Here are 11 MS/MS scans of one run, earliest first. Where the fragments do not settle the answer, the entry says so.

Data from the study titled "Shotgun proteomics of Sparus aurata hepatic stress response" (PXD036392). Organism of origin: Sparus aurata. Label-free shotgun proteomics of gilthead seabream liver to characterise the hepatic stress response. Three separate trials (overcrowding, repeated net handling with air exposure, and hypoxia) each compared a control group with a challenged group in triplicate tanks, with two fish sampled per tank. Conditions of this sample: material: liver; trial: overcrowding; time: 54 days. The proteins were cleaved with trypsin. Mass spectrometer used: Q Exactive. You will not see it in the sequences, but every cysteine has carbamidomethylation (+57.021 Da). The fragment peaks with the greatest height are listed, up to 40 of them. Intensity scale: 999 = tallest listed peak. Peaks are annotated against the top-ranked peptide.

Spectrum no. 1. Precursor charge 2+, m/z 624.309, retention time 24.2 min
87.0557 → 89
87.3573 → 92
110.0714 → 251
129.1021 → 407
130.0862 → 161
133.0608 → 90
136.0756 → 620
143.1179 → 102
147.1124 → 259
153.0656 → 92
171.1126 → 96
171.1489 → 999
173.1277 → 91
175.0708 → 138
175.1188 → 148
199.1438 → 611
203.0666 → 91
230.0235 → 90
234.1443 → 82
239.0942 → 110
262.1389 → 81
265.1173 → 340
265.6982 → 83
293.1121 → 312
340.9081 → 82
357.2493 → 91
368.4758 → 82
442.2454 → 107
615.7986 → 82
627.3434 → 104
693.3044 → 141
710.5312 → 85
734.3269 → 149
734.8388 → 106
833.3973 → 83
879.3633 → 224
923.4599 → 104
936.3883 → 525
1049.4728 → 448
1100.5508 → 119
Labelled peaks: y1 = 147.1124 | y2 = 262.1389 | y6 = 693.3044 | y8 = 879.3633 | y9 = 936.3883 | y10 = 1049.4728 | b2 = 199.1438 | y1-H2O = 129.1021 | y1-NH3 = 130.0862 | a2 = 171.1489 | precursor-NH3++ = 615.7986 | int. LG-CO = 143.1179 | int. LG = 171.1126 | int. SS = 175.0708
Match: VVLGGESSQEDK
Confidence: 0.99
From protein: Aldehyde dehydrogenase (ALDH3B2, A0A671U8A5)
Location: 328-339

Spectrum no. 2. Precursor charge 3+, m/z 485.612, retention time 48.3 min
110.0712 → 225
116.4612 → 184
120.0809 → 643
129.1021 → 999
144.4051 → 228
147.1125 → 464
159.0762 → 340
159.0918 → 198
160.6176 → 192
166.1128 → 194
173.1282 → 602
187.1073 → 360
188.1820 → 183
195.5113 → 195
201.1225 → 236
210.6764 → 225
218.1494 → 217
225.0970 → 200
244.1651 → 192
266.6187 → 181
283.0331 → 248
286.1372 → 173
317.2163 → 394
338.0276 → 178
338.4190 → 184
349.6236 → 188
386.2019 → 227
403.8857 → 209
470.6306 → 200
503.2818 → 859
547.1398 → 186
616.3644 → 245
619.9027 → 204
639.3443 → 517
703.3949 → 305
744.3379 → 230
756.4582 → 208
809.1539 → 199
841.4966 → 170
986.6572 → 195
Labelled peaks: y1 = 147.1125 | y2 = 218.1494 | y3 = 317.2163 | y5 = 503.2818 | y6 = 616.3644 | y7 = 703.3949 | b7 = 639.3443 | y1-H2O = 129.1021 | y2-NH3 = 201.1225 | int. GEV = 286.1372 | int. KGEA = 386.2019
Match: VKGEAPGLSIGEVAK
Confidence: 0.99
From protein: High mobility group-T protein-like (LOC115594324, A0A671YGC2)
Location: 112-126

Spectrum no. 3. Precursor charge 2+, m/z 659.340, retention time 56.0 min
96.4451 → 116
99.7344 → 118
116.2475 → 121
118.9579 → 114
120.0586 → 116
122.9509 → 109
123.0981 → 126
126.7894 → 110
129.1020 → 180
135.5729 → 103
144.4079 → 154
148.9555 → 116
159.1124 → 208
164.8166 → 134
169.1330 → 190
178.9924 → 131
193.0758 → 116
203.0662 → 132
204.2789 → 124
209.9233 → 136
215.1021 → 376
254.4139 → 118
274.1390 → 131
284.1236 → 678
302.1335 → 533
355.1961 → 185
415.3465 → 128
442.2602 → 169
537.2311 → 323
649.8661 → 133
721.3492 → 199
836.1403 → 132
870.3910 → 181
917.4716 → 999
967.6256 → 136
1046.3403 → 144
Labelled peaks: y4 = 537.2311 | y6 = 721.3492 | y8 = 917.4716 | b2 = 215.1021 | b3 = 302.1335 | y1-H2O = 129.1020 | b3-H2O = 284.1236 | a3 = 274.1390 | int. DS = 203.0662
Match: VDSVPVAICTEK
Confidence: 0.90
From protein: Endoplasmic reticulum resident protein 27 (erp27, A0A671YHN1)
Location: 65-76

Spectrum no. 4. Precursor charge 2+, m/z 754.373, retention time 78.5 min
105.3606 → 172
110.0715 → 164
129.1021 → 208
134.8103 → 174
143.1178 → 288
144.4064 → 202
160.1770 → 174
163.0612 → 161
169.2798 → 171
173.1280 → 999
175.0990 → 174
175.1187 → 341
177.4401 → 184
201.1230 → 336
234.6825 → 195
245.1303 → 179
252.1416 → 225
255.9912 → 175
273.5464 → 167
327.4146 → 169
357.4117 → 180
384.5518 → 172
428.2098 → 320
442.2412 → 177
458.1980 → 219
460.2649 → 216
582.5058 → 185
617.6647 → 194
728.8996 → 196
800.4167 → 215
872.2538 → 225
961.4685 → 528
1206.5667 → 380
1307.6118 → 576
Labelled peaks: y1 = 175.1187 | y3 = 460.2649 | y8 = 961.4685 | y11 = 1206.5667 | y12 = 1307.6118 | b2 = 201.1230 | b5-H2O = 428.2098 | a2 = 173.1280
Match: TVTGSTGDSLEVWR
Confidence: 0.90
From protein: 5-oxoprolinase, ATP-hydrolysing (OPLAH, A0A671WEW8)
Location: 157-170

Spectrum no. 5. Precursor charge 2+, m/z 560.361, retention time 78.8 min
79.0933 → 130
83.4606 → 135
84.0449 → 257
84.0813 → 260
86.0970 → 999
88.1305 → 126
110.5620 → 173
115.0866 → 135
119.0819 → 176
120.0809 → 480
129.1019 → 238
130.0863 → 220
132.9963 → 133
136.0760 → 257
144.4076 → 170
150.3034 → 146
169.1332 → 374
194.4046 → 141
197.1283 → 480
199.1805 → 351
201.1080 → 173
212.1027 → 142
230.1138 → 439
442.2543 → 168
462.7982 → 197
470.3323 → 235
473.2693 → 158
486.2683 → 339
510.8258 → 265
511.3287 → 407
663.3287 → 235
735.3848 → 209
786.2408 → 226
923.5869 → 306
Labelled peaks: y4 = 470.3323 | y9 = 923.5869 | y10++ = 510.8258 | b2 = 197.1283 | y1-H2O = 129.1019 | y1-NH3 = 130.0863 | a2 = 169.1332 | immonium K-NH3 = 84.0813 | immonium L/I = 86.0970
Match: VPPVAVSPLIK
Confidence: 0.90

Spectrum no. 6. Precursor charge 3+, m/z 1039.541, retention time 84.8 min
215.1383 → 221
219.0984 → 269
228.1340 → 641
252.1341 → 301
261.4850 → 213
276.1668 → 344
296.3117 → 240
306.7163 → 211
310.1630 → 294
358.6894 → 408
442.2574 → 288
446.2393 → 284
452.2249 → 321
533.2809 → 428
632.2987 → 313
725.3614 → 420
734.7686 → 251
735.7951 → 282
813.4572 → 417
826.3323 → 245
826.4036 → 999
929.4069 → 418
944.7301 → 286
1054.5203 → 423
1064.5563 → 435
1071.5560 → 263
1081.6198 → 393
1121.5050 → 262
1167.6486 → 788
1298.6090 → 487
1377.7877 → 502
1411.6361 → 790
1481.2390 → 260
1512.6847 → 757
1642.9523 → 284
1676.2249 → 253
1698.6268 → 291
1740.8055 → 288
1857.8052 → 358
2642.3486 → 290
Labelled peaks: y4 = 452.2249 | y7 = 725.3614 | y8 = 826.4036 | y10 = 1054.5203 | y13 = 1411.6361 | y14 = 1512.6847 | b2 = 228.1340 | b4 = 442.2574 | b7 = 813.4572 | b11 = 1167.6486 | b13 = 1377.7877 | int. LT = 215.1383
Match: VQLTQSRPVASPIQVTNNEDITATTGYGR
Confidence: 0.90
From protein: Complement component 5 (c5, A0A671TKG8)
Location: 1338-1366

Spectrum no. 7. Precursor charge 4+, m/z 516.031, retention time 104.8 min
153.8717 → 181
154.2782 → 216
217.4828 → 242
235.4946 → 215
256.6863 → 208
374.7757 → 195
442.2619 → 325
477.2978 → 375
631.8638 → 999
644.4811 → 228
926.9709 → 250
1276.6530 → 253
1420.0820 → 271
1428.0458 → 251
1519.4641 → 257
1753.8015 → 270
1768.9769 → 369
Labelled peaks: y8++ = 477.2978 | y11++ = 631.8638
Match: LWNTFHPPDLVRPALER
Confidence: 0.60

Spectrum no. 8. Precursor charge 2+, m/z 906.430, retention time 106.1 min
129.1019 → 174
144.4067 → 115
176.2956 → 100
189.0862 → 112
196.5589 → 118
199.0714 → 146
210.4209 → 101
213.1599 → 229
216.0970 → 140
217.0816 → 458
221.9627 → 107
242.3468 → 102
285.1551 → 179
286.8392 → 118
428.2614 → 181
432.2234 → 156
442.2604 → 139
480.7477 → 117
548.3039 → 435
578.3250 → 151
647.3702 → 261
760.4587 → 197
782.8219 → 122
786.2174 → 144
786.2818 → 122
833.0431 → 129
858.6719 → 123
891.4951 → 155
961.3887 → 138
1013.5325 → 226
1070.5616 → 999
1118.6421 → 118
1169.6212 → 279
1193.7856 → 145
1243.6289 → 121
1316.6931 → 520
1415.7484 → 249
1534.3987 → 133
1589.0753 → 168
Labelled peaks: y5 = 548.3039 | y6 = 647.3702 | y7 = 760.4587 | y8 = 891.4951 | b2 = 217.0816 | y1-H2O = 129.1019 | b2-H2O = 199.0714 | a2 = 189.0862
Match: SEESQSSWMLVNSLSK
Confidence: 0.90
From protein: Acetylserotonin O-methyltransferase-like (ASMTL, A0A671Y0B6)
Location: 341-356

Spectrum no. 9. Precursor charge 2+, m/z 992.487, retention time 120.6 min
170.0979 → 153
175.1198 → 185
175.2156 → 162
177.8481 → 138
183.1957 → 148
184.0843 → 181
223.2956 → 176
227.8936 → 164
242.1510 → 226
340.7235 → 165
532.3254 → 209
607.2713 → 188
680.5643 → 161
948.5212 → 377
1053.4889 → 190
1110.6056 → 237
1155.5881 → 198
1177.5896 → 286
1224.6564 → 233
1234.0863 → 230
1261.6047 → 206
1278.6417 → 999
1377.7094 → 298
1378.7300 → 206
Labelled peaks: y1 = 175.1198 | y4 = 532.3254 | y8 = 948.5212 | y10 = 1177.5896 | y11 = 1278.6417 | y12 = 1377.7094 | b5 = 607.2713 | y11-NH3 = 1261.6047
Match: LTDYNVTNDSTIDLMLR
Confidence: 0.90
From protein: ISG15 ubiquitin like modifier (LOC115581767, A0A671XAL2)
Location: 135-151

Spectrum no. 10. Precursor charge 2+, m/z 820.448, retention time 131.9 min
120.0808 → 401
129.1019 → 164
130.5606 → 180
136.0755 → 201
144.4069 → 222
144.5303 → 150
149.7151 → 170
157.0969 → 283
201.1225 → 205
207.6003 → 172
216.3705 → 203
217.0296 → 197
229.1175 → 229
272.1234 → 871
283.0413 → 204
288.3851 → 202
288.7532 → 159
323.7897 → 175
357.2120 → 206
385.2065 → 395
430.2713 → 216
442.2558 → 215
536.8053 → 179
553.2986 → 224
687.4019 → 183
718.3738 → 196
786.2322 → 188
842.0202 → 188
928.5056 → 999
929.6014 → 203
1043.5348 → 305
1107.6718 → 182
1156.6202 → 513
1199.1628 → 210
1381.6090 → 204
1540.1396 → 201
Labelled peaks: y7 = 718.3738 | y9 = 928.5056 | y10 = 1043.5348 | y11 = 1156.6202 | b2 = 157.0969 | b3 = 272.1234 | b4 = 385.2065 | a2 = 129.1019 | a4 = 357.2120 | int. PLGGLD = 553.2986
Match: GVDIVLDPLGGLDTQK
Confidence: 0.90
From protein: Vesicle amine transport 1 (VAT1, A0A671XSC5)
Location: 271-286

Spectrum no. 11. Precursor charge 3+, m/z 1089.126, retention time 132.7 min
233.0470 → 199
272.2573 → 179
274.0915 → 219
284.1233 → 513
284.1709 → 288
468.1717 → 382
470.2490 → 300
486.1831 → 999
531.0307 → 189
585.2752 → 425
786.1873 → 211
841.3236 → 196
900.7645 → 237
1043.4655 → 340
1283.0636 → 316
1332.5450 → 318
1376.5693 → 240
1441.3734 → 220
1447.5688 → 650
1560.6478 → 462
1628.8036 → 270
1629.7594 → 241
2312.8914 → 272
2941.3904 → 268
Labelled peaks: y2 = 284.1709 | y3 = 470.2490 | y4 = 585.2752 | y8 = 1043.4655 | y10 = 1332.5450 | y11 = 1447.5688 | y12 = 1560.6478 | int. PDA = 284.1233 | int. PDASD = 486.1831
Match: SEPDASDPFSFEGPEIIDCEGCQIDWHK
Confidence: 0.90
From protein: Nucleosome assembly protein 1-like 4a (nap1l4a, A0A671XFZ9)
Location: 203-230